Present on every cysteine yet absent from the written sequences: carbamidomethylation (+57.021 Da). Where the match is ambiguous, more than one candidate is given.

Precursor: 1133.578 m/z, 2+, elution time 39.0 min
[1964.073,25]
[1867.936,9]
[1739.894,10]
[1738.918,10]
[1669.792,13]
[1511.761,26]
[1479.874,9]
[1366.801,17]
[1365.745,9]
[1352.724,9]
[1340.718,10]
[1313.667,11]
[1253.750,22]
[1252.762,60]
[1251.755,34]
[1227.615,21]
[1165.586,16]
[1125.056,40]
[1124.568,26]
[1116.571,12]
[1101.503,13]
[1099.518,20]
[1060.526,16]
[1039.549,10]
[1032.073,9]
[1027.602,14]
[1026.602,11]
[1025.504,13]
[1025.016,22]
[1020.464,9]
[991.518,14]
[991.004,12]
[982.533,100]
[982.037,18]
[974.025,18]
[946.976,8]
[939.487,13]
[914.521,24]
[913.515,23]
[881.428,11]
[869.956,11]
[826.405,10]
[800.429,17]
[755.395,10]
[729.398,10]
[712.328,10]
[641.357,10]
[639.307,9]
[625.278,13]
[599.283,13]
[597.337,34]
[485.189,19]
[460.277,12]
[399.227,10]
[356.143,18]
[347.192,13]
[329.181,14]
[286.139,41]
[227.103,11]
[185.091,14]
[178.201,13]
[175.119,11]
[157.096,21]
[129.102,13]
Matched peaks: 347.192 = y3 +EAK, 460.277 = y4 +L, 597.337 = y5 +H, 826.405 = y7 +ND, 939.487 = y8 +L, 1099.518 = y9 +C, 1227.615 = y10 +K, 1340.718 = y11 +L, 1511.761 = y13 +GN, 1738.918 = y15 +NL, 869.956 = y15 2+, 1867.936 = y16 +E, 991.004 = y17 2+ +I, 157.096 = b2 +GV, 286.139 = b3 +E, 399.227 = b4 +I, 755.395 = b7 +ENL, 1039.549 = b10 +GNL, 1025.016 = b18 2+, 1060.526 = b19 2+ +A, 329.181 = y3-H2O, 625.278 = b6-NH3, 129.102 = a2, 1124.568 = p-H2O 2+, 1125.056 = p-NH3 2+
Proposed peptide: GVEIENLGNLKCLNDHLEAK
P(correct): 99%
Modifications: only the fixed ones; Molecular formula: C96H160N28O33S; Calculated mass: 2265.1423 Da; Explained intensity: 39%; Backbone bonds with an ion: 15 of 19

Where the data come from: Sample details: run type: standard. Fragmented using HCD. Source: synthetic peptides.